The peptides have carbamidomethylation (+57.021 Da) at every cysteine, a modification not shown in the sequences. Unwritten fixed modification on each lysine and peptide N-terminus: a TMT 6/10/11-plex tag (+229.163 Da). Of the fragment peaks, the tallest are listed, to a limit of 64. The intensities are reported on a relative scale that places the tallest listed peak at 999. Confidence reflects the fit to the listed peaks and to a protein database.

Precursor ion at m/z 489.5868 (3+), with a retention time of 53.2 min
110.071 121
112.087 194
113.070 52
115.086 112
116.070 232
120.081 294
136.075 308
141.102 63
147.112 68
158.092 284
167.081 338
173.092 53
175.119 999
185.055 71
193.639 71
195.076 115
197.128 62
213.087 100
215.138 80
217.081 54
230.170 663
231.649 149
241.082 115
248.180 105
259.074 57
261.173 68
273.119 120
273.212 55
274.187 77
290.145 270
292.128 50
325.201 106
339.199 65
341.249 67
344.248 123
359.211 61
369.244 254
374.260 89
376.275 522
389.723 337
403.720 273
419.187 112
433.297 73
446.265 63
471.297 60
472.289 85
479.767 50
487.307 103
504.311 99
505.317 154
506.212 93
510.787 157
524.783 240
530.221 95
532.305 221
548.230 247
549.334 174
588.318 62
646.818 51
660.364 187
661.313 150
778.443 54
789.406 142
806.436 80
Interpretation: RYQEIEEDR, 99%
Modified residues: only the fixed ones
Precursor error: +1.5 ppm
Explained intensity: 50%
Organism: Homo sapiens
Observed mass: 1465.739 Da
Residues whose order the peaks leave open: none
Matched peaks: 175.119 [y1 +R] | 290.145 [y2 +D] | 419.187 [y3 +E] | 548.230 [y4 +E] | 661.313 [y5 +I] | 193.639 [b1++ +R] | 549.334 [b2 +Y] | 339.199 [b3++ +Q] | 806.436 [b4 +E] | 403.720 [b4++] | 524.783 [b6++ +IE] | 646.818 [b8++ +ED] | 158.092 [y1-NH3] | 273.119 [y2-NH3] | 530.221 [y4-H2O] | 532.305 [b2-NH3] | 660.364 [b3-NH3] | 789.406 [b4-NH3] | 778.443 [a4] | 292.128 [int YQ] | 112.087 [immonium R-NH3] | 136.075 [immonium Y] | 230.170 [intact tag]

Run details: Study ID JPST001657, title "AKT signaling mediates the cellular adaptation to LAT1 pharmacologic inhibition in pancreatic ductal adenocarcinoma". The material is from Homo sapiens. Enzyme: trypsin. What were the spectra measured on? Q Exactive.